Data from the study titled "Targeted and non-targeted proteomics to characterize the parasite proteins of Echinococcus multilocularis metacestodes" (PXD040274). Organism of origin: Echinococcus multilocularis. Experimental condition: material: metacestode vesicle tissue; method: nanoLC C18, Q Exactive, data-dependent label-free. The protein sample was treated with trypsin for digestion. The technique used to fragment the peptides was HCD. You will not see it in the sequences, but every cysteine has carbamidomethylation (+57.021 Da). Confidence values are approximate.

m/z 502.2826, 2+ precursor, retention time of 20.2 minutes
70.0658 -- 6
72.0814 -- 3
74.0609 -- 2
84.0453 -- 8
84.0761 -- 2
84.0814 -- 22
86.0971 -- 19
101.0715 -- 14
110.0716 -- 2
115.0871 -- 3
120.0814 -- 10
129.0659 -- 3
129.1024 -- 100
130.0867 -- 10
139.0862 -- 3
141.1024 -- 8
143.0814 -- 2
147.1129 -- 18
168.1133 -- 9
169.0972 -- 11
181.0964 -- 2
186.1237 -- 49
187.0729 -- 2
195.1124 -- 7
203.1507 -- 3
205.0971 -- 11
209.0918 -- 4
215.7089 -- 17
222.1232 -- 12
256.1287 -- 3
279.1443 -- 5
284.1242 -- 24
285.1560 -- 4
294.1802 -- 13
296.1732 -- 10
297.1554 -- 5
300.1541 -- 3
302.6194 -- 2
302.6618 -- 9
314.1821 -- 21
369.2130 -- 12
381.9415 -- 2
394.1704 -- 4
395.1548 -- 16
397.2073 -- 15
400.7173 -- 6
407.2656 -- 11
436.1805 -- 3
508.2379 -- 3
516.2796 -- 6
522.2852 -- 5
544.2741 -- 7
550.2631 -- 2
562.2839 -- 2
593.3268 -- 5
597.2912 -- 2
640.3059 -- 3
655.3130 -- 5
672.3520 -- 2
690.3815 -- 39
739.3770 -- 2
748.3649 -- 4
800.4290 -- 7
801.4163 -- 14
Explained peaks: {"70.0658": "immonium P", "84.0453": "immonium Q-NH3", "84.0814": "immonium K-NH3", "86.0971": "immonium L/I", "101.0715": "immonium Q", "120.0814": "immonium F", "129.1024": "y1-H2O+", "130.0867": "y1-NH3+", "147.1129": "y1+", "168.1133": "b2-H2O+", "169.0972": "b2-NH3+", "186.1237": "b2+", "187.0729": "internal-AD", "284.1242": "internal-PAD", "294.1802": "y2+", "296.1732": "b3-H2O+", "297.1554": "b3-NH3+", "300.1541": "internal-ADL", "314.1821": "b3+", "397.2073": "internal-PADL", "400.7173": "y7-H2O++", "407.2656": "y3+", "522.2852": "y4+", "544.2741": "internal-PADLF", "593.3268": "y5+", "597.2912": "b6+", "690.3815": "y6+", "800.4290": "y7-H2O+", "801.4163": "y7-NH3+"}
Likeliest peptide: GKQPADLFK (confident)
Explained intensity: 73%
From protein: Calpain A (EmuJ_000911200, A0A068Y9K5)
Residues: 285-293
Organism: Echinococcus multilocularis
Observed mass: 1002.551 Da